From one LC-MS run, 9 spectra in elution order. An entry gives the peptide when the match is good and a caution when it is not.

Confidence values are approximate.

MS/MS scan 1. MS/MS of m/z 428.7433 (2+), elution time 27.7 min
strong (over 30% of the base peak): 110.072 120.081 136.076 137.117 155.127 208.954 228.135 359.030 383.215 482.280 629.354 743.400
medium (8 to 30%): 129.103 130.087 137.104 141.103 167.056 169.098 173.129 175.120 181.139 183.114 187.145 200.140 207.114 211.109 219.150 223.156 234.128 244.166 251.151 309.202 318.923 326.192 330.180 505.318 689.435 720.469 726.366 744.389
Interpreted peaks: 155.127 is y1, 326.192 is y3, 383.215 is y4, 482.280 is y5, 629.354 is y6, 743.400 is y7, 228.135 is b2, 137.117 is y1-H2O, 726.366 is y7-NH3, 211.109 is b2-NH3, 200.140 is a2, 120.081 is immonium F
Top candidate: INFVGGNK(+8), probability 0.99
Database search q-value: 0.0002

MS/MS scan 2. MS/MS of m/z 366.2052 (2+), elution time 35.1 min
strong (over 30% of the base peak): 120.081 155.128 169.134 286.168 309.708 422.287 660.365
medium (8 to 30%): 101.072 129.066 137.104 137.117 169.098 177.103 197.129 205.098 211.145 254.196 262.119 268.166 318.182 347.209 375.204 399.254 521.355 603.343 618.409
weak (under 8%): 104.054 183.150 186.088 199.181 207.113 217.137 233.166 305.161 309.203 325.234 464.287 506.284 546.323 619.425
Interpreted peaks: 155.128 is y1, 286.168 is y2, 399.254 is y3, 546.323 is y4, 603.343 is y5, 660.365 is y6, 129.066 is b2, 186.088 is b3, 137.117 is y1-H2O, 101.072 is a2, 262.119 is internal-GGF, 318.182 is internal-GFL, 375.204 is internal-GGFL, 104.054 is immonium M, 120.081 is immonium F
Top candidate: AGGFLMK(+8), probability 0.99
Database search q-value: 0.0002

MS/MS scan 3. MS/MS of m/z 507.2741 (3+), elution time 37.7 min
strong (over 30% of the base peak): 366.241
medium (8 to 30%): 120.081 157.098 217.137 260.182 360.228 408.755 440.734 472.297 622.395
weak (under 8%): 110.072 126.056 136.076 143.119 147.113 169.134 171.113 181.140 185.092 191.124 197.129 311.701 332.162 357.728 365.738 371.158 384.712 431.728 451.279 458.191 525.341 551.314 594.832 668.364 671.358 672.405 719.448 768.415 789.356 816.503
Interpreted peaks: 181.140 is y1, 472.297 is y4, 366.241 is y6++, 551.314 is y10++, 594.832 is y11++, 668.364 is y12++, 185.092 is b2, 332.162 is b3, 260.182 is y2-H2O, 357.728 is y6-NH3++, 157.098 is a2, 371.158 is internal-GPTD, 120.081 is immonium F
Top candidate: SPFSGPTDPR(+6)PPPR(+6), probability 0.85
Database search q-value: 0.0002

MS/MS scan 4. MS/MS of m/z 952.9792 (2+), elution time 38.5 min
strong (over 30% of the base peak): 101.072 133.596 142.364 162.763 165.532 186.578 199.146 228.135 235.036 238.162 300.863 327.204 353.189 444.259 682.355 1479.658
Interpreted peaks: 238.162 is y2, 353.189 is y3, 682.355 is y6, 1479.658 is y15, 199.146 is b2, 327.204 is b3, 228.135 is internal-VQ, 101.072 is immonium Q
Top candidate: VVQVSAGDSHTAALTDDGR(+6), probability 0.80

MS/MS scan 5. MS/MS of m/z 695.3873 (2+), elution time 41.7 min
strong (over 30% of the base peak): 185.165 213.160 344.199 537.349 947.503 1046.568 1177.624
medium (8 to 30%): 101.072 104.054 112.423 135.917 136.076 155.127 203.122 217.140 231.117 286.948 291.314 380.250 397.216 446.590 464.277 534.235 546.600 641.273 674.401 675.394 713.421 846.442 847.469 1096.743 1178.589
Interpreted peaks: 155.127 is y1, 537.349 is y5, 674.401 is y6, 846.442 is y8, 947.503 is y9, 1046.568 is y10, 1177.624 is y11, 213.160 is b2, 344.199 is b3, 185.165 is a2, 203.122 is internal-MV-CO, 231.117 is internal-MV, 104.054 is immonium M
Top candidate: VIMVTGDHPITAK(+8), probability 0.99
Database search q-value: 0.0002

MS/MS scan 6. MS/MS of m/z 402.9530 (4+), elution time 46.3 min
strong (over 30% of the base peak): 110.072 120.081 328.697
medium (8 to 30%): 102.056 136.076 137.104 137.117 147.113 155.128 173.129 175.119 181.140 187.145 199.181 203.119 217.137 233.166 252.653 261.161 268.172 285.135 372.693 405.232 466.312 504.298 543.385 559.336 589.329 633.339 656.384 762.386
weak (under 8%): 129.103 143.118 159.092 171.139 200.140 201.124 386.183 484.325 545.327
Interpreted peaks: 181.140 is y1, 268.172 is y2, 405.232 is y3, 203.119 is y3++, 504.298 is y4, 252.653 is y4++, 633.339 is y5, 762.386 is y6, 386.183 is b3, 372.693 is y6-H2O++, 173.129 is internal-TV-CO, 201.124 is internal-TV, 285.135 is internal-FH, 102.056 is immonium E, 110.072 is immonium H, 120.081 is immonium F
Top candidate: TFHFNTVEEVHSR(+6), probability 0.99
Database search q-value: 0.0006

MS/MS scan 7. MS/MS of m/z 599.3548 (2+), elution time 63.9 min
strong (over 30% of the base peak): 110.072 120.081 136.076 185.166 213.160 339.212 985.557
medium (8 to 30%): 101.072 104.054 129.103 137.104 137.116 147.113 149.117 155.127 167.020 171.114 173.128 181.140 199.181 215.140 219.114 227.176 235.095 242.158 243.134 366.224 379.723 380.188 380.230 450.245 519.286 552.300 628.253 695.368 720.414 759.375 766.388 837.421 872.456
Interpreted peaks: 155.127 is y1, 242.158 is y2, 339.212 is y3, 759.375 is y6, 380.188 is y6++, 872.456 is y7, 985.557 is y8, 213.160 is b2, 137.116 is y1-H2O, 450.245 is y4-NH3, 185.166 is a2, 199.181 is internal-IL-CO, 215.140 is internal-LE-CO, 227.176 is internal-IL, 243.134 is internal-LE, 101.072 is immonium Q, 136.076 is immonium Y
Top candidate: IVILEYQPSK(+8), probability 0.99
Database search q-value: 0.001

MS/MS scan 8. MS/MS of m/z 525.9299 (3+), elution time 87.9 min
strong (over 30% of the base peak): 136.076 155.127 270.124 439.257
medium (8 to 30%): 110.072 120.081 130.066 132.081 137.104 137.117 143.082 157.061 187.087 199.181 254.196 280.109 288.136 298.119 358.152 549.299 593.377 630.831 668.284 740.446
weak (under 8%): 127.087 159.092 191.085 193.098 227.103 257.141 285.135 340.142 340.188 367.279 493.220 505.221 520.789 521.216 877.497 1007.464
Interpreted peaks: 155.127 is y1, 254.196 is y2, 367.279 is y3, 593.377 is y5, 740.446 is y6, 877.497 is y7, 439.257 is y7++, 520.789 is y8++, 549.299 is y9++, 630.831 is y10++, 137.117 is y1-H2O, 298.119 is b2-H2O, 288.136 is a2, 227.103 is internal-PE, 257.141 is internal-HF-CO, 285.135 is internal-HF, 340.188 is internal-PEL, 358.152 is internal-GYH, 505.221 is internal-GYHF, 521.216 is internal-YGYH, 110.072 is immonium H, 120.081 is immonium F, 136.076 is immonium Y, 159.092 is immonium W
Top candidate: EWYGYHFPELVK(+8), probability 0.99
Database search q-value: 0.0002

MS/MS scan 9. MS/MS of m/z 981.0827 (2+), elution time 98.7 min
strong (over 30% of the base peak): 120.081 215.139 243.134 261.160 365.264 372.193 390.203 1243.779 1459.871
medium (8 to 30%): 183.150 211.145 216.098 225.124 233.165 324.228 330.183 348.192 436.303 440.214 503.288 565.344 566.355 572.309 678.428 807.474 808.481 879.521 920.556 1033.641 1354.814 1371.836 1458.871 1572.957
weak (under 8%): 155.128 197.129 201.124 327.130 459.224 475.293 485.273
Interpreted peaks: 155.128 is y1, 365.264 is y3, 436.303 is y4, 565.344 is y5, 678.428 is y6, 807.474 is y7, 920.556 is y8, 1033.641 is y9, 1243.779 is y11, 1371.836 is y12, 1458.871 is y13, 243.134 is b2, 390.203 is b3, 503.288 is b4, 1354.814 is y12-NH3, 225.124 is b2-H2O, 372.193 is b3-H2O, 485.273 is b4-H2O, 572.309 is b5-H2O, 215.139 is a2, 475.293 is a4, 183.150 is internal-PI-CO, 201.124 is internal-LS, 211.145 is internal-PI, 216.098 is internal-SQ, 233.165 is internal-IF-CO, 261.160 is internal-IF, 324.228 is internal-PIL, 330.183 is internal-FLS-H2O, 348.192 is internal-FLS, 566.355 is internal-PILLE, 120.081 is immonium F, 1459.871 is y13 isotope
Top candidate: EIFLSQPILLELEAPLK(+8), probability 0.99
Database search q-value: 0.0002

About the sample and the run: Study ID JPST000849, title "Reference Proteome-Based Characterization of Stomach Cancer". The sample under study is from Homo sapiens. Sample details: strain: SNU-16; material: cells; health: stomach cancer; fraction: fraction 6. Digestion enzyme: trypsin. Tandem mass spectra were obtained on Q Exactive by means of HCD fragmentation.